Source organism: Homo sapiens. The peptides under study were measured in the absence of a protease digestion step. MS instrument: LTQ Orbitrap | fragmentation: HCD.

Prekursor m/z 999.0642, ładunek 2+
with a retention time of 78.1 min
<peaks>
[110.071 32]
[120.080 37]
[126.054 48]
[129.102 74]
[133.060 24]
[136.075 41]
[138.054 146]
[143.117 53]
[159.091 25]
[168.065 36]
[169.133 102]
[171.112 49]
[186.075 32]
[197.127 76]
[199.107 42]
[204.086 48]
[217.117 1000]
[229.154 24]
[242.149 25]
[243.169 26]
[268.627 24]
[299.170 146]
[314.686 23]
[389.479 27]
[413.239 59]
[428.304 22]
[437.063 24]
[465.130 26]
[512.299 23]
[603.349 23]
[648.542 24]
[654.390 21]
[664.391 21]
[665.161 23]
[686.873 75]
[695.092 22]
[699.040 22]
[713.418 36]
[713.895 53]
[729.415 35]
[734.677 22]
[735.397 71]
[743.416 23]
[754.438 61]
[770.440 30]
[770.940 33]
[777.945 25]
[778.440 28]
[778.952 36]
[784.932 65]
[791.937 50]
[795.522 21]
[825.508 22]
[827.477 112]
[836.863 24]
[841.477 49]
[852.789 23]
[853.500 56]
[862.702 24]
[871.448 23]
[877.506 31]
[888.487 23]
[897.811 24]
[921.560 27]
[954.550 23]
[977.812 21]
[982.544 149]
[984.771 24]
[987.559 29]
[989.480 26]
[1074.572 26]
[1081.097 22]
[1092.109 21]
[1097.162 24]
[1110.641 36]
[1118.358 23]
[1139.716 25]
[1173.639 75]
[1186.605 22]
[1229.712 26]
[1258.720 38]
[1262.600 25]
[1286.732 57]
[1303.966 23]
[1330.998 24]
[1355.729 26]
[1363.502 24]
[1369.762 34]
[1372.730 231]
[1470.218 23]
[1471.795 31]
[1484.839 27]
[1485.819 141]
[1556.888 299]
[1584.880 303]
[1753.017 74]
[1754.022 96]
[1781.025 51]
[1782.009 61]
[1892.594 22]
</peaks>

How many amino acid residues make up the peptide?
The peptide is 17 residues long.

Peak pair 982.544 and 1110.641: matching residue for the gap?
The match is lysine (K): gap 128.097, residue mass 128.095.

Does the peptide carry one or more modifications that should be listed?
No modification to report.

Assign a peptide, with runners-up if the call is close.
1. GLQIWRVEKFDLVPVPT (99%)

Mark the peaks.
imm(F) (120.080) | a2 (143.117) | imm(W) (159.091) | int(VP-CO) (169.133) | b2 (171.112) | int(VP) (197.127) | y2-H2O (199.107) | y2 (217.117) | int(LQ) (242.149) | b3 (299.170) | y4 (413.239) | y5 (512.299) | b11 2+ (686.873) | b12 2+ (743.416) | b6 (754.438) | y13-NH3 2+ (784.932) | a7 (825.508) | b14 2+ (841.477) | b7 (853.500) | a8 (954.550) | b8 (982.544) | b9 (1110.641) | b11-NH3 (1355.729) | b11 (1372.730) | b12 (1485.819) | a13 (1556.888) | b13 (1584.880) | a15 (1753.017) | a15 iso1 (1754.022) | b15 (1781.025)

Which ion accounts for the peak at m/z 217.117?
m/z 217.117 is y2: the last 2 residues (PT), charge 1+.

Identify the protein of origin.
Gelsolin (GSN, P06396), residues 67 to 83.

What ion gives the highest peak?
The ion at m/z 217.117 is y2, corresponding to the last 2 residues (PT), charge 1+.